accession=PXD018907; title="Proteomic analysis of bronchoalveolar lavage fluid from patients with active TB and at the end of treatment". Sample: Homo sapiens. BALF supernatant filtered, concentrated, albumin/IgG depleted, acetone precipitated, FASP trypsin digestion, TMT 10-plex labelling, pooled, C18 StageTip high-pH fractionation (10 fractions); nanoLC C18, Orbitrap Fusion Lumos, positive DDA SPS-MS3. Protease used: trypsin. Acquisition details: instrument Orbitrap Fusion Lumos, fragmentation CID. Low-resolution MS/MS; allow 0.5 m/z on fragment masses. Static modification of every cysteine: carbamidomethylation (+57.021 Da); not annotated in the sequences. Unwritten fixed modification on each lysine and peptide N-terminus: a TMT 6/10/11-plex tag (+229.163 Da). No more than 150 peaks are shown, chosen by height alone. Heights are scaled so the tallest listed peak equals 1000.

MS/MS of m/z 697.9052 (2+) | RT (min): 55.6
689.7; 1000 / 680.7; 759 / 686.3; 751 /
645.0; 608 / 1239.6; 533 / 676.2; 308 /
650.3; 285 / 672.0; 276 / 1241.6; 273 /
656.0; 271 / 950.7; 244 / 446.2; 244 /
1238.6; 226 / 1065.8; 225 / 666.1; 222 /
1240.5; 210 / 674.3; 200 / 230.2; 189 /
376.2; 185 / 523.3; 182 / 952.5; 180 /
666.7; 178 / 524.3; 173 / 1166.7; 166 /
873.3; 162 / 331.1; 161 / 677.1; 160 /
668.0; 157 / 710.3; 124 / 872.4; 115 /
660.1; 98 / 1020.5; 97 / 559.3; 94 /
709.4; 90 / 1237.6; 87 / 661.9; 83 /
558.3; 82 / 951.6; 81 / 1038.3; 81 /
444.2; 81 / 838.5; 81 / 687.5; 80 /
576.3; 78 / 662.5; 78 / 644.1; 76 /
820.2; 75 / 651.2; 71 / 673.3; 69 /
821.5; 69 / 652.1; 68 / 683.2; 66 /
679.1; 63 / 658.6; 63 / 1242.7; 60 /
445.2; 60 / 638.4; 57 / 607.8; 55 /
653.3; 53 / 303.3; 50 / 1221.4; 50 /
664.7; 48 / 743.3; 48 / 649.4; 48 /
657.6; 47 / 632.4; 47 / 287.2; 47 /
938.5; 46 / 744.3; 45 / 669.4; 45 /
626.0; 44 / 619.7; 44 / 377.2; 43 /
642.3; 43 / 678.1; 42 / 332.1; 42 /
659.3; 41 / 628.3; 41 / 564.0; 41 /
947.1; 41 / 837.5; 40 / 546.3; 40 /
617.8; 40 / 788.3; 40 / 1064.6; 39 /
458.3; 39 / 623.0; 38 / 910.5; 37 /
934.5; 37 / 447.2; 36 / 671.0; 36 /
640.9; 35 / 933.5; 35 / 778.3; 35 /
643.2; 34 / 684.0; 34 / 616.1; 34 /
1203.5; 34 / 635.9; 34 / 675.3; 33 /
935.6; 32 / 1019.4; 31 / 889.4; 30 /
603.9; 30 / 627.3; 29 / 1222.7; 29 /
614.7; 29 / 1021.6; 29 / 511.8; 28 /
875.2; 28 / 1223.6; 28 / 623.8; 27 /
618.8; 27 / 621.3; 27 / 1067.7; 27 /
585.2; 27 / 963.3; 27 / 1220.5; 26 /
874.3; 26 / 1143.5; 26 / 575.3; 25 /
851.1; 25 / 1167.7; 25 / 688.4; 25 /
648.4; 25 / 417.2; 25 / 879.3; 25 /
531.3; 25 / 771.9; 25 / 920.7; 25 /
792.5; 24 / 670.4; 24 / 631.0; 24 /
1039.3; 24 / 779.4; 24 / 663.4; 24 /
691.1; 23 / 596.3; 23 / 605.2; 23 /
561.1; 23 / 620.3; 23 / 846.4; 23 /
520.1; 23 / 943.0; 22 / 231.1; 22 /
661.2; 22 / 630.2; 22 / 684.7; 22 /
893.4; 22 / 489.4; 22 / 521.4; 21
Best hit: TLNQGEFK (0.99)
Elemental formula: C57[13C]8H105N13[15N]2O18 | Monoisotopic mass: 1393.7971 Da | Mass error: -0.9 ppm | Matched intensity: 20% | Bonds covered: 7 of 7 | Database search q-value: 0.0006 | Source protein: Protein S100-A9 (S100A9, P06702) | Location: 31-38 | Organism: Homo sapiens | Precursor neutral mass: 1393.796 Da | Termini: one end was not made by the enzyme | Residues whose order the peaks leave open: none
Annotated peaks: 331.1 -> b1+; 376.2 -> y1+; 377.2 -> y1+ iso1; 444.2 -> b2+; 523.3 -> y2+; 558.3 -> b3+; 686.3 -> b4+; 689.7 -> precursor-NH3++; 709.4 -> y4+; 743.3 -> b5+; 872.4 -> b6+; 1019.4 -> b7+